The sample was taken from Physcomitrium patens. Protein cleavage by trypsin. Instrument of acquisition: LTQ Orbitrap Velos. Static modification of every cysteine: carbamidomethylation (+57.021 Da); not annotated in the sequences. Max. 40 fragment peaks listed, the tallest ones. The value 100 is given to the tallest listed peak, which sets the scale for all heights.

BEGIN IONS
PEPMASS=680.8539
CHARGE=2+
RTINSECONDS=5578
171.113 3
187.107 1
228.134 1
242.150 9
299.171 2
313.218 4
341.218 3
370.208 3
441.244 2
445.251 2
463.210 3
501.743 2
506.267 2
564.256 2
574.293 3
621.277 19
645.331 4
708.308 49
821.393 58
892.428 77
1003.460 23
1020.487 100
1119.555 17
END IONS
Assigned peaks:
171.11 → b2
228.13 → internal-VQ
242.15 → b3
299.17 → internal-AVQ
341.22 → b4
370.21 → internal-AAVQ
463.21 → y4
501.74 → y10-H2O 2+
564.26 → y5
621.28 → y6
708.31 → y7
821.39 → y8
892.43 → y9
1003.46 → y10-NH3
1020.49 → y10
1119.56 → y11
Plausible peptides:
- VAAVQALSGTGACR | 99%
Mods: only the fixed ones
Formula: C55H97N19O19S
Monoisotopic mass: 1359.6929 Da
Mass error: +0.3 ppm
Explained intensity: 95%
Cleavages seen: 9 of 13
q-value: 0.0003
From protein: Aspartate aminotransferase (LOC112290797, A9TG09)
Organism: Physcomitrium patens
Measured neutral mass: 1359.693 Da
Residues the ladder does not order: V1-A2, G11-R14